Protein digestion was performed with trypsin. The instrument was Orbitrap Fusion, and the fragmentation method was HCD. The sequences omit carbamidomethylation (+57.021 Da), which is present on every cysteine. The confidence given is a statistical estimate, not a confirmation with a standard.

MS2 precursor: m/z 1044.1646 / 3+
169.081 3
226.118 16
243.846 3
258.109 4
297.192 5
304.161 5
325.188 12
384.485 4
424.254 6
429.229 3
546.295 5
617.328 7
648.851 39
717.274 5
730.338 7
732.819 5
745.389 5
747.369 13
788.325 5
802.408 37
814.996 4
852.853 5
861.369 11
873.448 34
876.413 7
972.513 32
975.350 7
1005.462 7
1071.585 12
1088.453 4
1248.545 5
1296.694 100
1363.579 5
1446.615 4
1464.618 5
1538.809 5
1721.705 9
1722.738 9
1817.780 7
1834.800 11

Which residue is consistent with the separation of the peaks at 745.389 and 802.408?
The spacing comes out at 57.019. That corresponds to glycine (G), residue mass 57.021.

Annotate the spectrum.
y2 +ER at 304.16, y4 +LE at 546.30, y5 +A at 617.33, y6 +Q at 745.39, y7 +G at 802.41, y8 +A at 873.45, y9 +V at 972.51, y10 +V at 1071.59, y12 +PQ at 1296.69, y12^2 at 648.85, y14 +EL at 1538.81, b6 at 747.37, b7 +E at 876.41, b8 +E at 1005.46, b10 +NE at 1248.55, b11 +D at 1363.58, b12 +T at 1464.62, b14 +QE at 1721.71, b15 +L at 1834.80, b6-17 at 730.34, b12-18 at 1446.62, b15-17 at 1817.78, PQ internal at 226.12, QE internal at 258.11, PQV internal at 325.19, PQVV internal at 424.25

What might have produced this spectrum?
- IYQENVEENEDTQELPQVVAGQALEER, 99%

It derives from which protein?
DNA topoisomerase 1 (topA, A0A0D8FUM1), residues 462 to 488.

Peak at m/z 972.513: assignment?
m/z 972.513 corresponds to y9, i.e. the last 9 residues (VAGQALEER), charge 1+.

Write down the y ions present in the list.
y2, y4, y5, y6, y7, y8, y9, y10, y12 and y14.